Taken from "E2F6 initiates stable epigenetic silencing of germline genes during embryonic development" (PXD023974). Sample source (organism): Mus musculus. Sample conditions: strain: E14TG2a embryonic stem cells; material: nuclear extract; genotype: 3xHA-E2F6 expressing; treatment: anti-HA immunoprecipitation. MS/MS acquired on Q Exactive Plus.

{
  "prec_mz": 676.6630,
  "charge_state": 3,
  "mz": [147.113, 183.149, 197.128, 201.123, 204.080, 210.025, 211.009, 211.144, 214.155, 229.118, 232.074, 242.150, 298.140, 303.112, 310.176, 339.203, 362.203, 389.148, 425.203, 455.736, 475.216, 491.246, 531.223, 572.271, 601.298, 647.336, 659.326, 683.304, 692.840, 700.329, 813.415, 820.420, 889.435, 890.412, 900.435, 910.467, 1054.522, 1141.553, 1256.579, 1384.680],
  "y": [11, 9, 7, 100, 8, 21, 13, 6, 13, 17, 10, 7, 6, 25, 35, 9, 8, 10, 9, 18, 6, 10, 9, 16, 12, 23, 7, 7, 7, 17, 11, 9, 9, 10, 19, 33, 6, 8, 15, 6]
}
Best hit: DIC[Carbamidomethyl]AALKDSGSPLQFDYK
Probability: 99%
PTMs: carbamidomethylation on C3
Formula: C89H138N22O30S
Theoretical neutral mass: 2026.9670 Da
Error: +0.1 ppm
Matched intensity: 79%
Source protein: Ribosomal RNA processing protein 1 homolog B (Rrp1b, Q91YK2)
Protein positions: 277-294
Precursor neutral mass: 2026.967 Da
Peaks accounted for:
147.113 y1+
183.149 internal PL-CO
201.123 a2+
204.080 internal C[Carbamidomethyl]A-CO
211.144 internal PL
214.155 internal LQ-CO
229.118 b2+
232.074 internal C[Carbamidomethyl]A
242.150 internal LQ
303.112 internal C[Carbamidomethyl]AA
310.176 y2+
339.203 internal PLQ
389.148 b3+
425.203 y3+
455.736 y7++
531.223 b5+
572.271 y4+
601.298 internal PLQFD
683.304 y5-NH3+
692.840 y12++
700.329 y5+
813.415 y6+
820.420 y15++
900.435 y16++
910.467 y7+
1054.522 y9+
1141.553 y10+
1256.579 y11+
1384.680 y12+